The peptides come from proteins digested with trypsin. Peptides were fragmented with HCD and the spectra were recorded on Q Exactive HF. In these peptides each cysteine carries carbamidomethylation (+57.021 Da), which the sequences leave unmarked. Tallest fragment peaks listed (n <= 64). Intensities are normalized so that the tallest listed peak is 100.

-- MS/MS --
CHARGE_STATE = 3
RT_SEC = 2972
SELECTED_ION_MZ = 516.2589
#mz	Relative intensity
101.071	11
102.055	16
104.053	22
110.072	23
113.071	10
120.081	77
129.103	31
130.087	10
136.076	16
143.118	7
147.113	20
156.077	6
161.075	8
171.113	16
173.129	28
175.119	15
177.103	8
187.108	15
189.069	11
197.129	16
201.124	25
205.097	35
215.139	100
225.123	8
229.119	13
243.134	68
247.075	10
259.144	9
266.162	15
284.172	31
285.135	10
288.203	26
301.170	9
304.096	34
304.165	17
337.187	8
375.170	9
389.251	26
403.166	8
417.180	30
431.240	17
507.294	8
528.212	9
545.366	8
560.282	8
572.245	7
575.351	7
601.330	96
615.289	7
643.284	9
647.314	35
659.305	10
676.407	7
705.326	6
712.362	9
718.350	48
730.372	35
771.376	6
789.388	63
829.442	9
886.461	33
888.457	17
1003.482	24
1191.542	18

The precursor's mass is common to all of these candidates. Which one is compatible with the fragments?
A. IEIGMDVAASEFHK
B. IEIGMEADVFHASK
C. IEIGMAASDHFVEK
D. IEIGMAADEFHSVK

A, which is IEIGMDVAASEFHK. b and y ions matched to peaks: 12 for A, 4 for B, 4 for C and 4 for D.

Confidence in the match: 0.99
Peak assignments: 102.06 -> immonium E | 104.05 -> immonium M | 110.07 -> immonium H | 120.08 -> immonium F | 129.10 -> y1-H2O+ | 130.09 -> y1-NH3+ | 143.12 -> internal-IG-CO | 147.11 -> y1+ | 161.08 -> internal-GM-CO | 171.11 -> internal-IG | 189.07 -> internal-GM | 215.14 -> a2+ | 225.12 -> b2-H2O+ | 243.13 -> b2+ | 247.08 -> internal-MD | 266.16 -> y2-H2O+ | 284.17 -> y2+ | 285.14 -> internal-FH | 304.10 -> internal-GMD | 403.17 -> internal-GMDV | 417.18 -> internal-IGMD | 431.24 -> y3+ | 560.28 -> y4+ | 647.31 -> y5+ | 659.31 -> b6+ | 718.35 -> y6+ | 771.38 -> y7-H2O+ | 789.39 -> y7+ | 888.46 -> y8+ | 1003.48 -> y9+ | 1191.54 -> y11+